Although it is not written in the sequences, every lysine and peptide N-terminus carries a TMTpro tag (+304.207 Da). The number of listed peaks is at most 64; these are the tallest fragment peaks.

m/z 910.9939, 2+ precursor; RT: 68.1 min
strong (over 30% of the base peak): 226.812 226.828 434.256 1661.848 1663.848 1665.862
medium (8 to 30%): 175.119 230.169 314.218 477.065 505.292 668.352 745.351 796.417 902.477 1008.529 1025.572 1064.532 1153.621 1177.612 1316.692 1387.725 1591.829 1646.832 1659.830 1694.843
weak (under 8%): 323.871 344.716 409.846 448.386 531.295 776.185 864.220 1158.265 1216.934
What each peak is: y1 +R at 175.119, y10 at 1025.572, y11 +Q at 1153.621, y12 +Y at 1316.692, y13 +A at 1387.725, b1 +E at 434.256, b2 +A at 505.292, b3 +Y at 668.352, b4 +Q at 796.417, b7 +NPG at 1064.532, b8 +I at 1177.612, p-NH3^2 at 902.477
Sequences that fit:
- EAYQNPGILAAVDR | 99%
Modifications: only the fixed ones; Calculated mass: 1819.9753 Da; Precursor mass error: -1.1 ppm; Share of listed intensity explained: 27%

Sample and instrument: Proteolysis was carried out with trypsin. Instrument | Orbitrap Fusion Lumos.